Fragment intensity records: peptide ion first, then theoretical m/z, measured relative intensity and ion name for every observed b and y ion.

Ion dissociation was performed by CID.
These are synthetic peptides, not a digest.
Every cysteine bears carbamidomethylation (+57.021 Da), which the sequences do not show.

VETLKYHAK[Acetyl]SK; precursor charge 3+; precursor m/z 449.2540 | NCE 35
229.118 100 (b2);
330.166 10 (b3);
367.708 60 (b6 2+);
388.208 10 (y6 2+);
404.250 20 (y3);
436.237 20 (b7 2+);
443.250 230 (b4);
452.256 10 (y7 2+);
475.287 40 (y4);
508.798 50 (y8 2+);
559.322 1000 (y9 2+);
600.325 10 (b10 2+);
612.346 20 (y5);
623.843 150 (y10 2+);
775.410 30 (y6)

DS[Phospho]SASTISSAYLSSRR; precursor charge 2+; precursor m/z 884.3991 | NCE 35
470.254 10 (y8 2+);
505.284 20 (y4);
513.770 40 (y9 2+);
570.312 30 (y10 2+);
618.368 20 (y5);
620.836 60 (y11 2+);
629.181 10 (b6);
664.352 90 (y12 2+);
699.870 60 (y13 2+);
743.386 320 (y14 2+);
781.432 60 (y6);
826.886 760 (y15 2+);
829.298 40 (b8);
852.469 1000 (y7);
939.501 20 (y8);
1026.533 40 (y9);
1139.617 10 (y10)

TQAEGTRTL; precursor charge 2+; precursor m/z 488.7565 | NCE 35
230.114 470 (b2);
233.150 50 (y2);
301.151 150 (b3);
372.685 10 (b7 2+);
389.251 60 (y3);
423.209 150 (b8 2+);
430.193 130 (b4);
438.233 30 (y8 2+);
547.320 280 (y5);
588.262 20 (b6);
676.362 250 (y6);
744.363 70 (b7);
747.400 1000 (y7)

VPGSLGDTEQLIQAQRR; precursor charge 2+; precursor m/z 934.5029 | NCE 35
454.266 10 (b5);
506.804 50 (y8 2+);
621.849 770 (y10 2+);
626.314 120 (b7);
658.374 10 (y5);
679.363 20 (y11 2+);
707.873 20 (y12 2+);
764.416 30 (y13 2+);
771.458 20 (y6);
807.932 80 (y14 2+);
836.442 1000 (y15 2+);
847.447 30 (b16 2+);
856.405 60 (b9);
884.542 60 (y7);
984.463 20 (b10);
1012.601 80 (y8);
1210.631 20 (b12);
1242.691 180 (y10);
1693.887 50 (b16)

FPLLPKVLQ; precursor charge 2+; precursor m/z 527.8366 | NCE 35
245.128 140 (b2);
260.160 30 (y2);
292.692 30 (y5 2+);
358.213 150 (b3);
359.229 30 (y3);
405.776 10 (y7 2+);
454.302 730 (y8 2+);
471.297 410 (b4);
487.324 20 (y4);
584.377 1000 (y5);
696.444 20 (b6);
697.461 290 (y6);
795.513 30 (b7);
810.545 390 (y7);
907.598 30 (y8);
908.597 180 (b8)

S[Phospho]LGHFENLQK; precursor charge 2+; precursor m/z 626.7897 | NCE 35
275.171 40 (y2);
281.090 20 (b2);
338.111 10 (b3);
388.255 40 (y3);
389.708 20 (y6 2+);
458.238 1000 (y7 2+);
475.170 100 (b4);
486.749 450 (y8 2+);
489.708 10 (b8 2+);
502.298 150 (y4);
543.291 430 (y9 2+);
553.737 70 (b9 2+);
631.341 70 (y5);
751.281 60 (b6);
778.409 290 (y6);
865.324 30 (b7);
915.468 80 (y7);
972.490 30 (y8);
978.408 40 (b8);
1106.467 100 (b9)

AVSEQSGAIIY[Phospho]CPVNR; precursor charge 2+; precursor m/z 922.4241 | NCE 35
289.162 40 (y2);
485.283 260 (y4);
515.246 40 (b5);
557.759 30 (y8 2+);
602.278 50 (b6);
645.314 590 (y5);
659.299 40 (b7);
729.334 60 (y12 2+);
730.337 230 (b8);
793.855 50 (y13 2+);
837.371 190 (y14 2+);
843.421 460 (b9);
886.906 60 (y15 2+);
888.343 880 (y6);
956.505 270 (b10);
1001.427 1000 (y7);
1114.511 540 (y8);
1185.549 90 (y9);
1199.534 340 (b11);
1242.570 220 (y10);
1329.602 210 (y11);
1359.565 150 (b12);
1456.618 10 (b13);
1457.661 10 (y12);
1555.686 90 (b14);
1669.729 50 (b15)

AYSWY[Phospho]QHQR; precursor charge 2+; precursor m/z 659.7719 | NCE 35
235.108 20 (b2);
303.178 100 (y2);
322.140 40 (b3);
406.166 40 (y5 2+);
440.236 110 (y3);
499.206 160 (y6 2+);
542.722 1000 (y7 2+);
568.295 170 (y4);
624.253 210 (y8 2+);
751.249 30 (b5);
811.325 290 (y5);
879.307 20 (b6);
997.404 110 (y6);
1016.366 80 (b7);
1084.436 150 (y7);
1144.425 60 (b8)

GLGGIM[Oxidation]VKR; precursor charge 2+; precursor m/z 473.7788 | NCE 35
171.113 240 (b2);
175.119 190 (y1);
228.134 110 (b3);
275.163 20 (y4 2+);
285.156 230 (b4);
303.214 260 (y2);
360.215 50 (y6 2+);
386.723 50 (b8 2+);
388.726 420 (y7 2+);
398.240 280 (b5);
402.282 70 (y3);
445.268 810 (y8 2+);
545.275 30 (b6);
549.318 960 (y4);
644.344 160 (b7);
662.402 410 (y5);
719.423 60 (y6);
772.439 80 (b8);
776.445 1000 (y7)

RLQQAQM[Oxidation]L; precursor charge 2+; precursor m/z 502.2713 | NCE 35
270.192 30 (b2);
279.137 230 (y2);
363.206 40 (b6 2+);
398.251 120 (b3);
407.196 70 (y3);
436.724 1000 (b7 2+);
478.233 100 (y4);
526.310 120 (b4);
597.347 140 (b5);
606.292 90 (y5);
725.405 350 (b6);
734.350 30 (y6);
847.434 10 (y7);
872.441 40 (b7)

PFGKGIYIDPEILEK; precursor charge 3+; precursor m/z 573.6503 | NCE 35
245.128 50 (b2);
276.155 20 (y2);
300.679 20 (b6 2+);
364.713 430 (y6 2+);
382.211 100 (b7 2+);
389.239 50 (y3);
422.227 90 (y7 2+);
430.245 80 (b4);
438.753 190 (b8 2+);
478.769 30 (y8 2+);
487.266 40 (b5);
496.266 760 (b9 2+);
502.324 70 (y4);
544.792 20 (b10 2+);
560.300 30 (y9 2+);
600.350 100 (b6);
609.314 60 (b11 2+);
631.366 40 (y5);
665.856 50 (b12 2+);
722.398 30 (b13 2+);
728.419 1000 (y6);
737.911 470 (y13 2+);
763.414 140 (b7);
786.919 40 (b14 2+);
811.445 410 (y14 2+);
843.446 520 (y7);
876.498 100 (b8);
956.530 120 (y8);
991.525 160 (b9);
1119.593 40 (y9)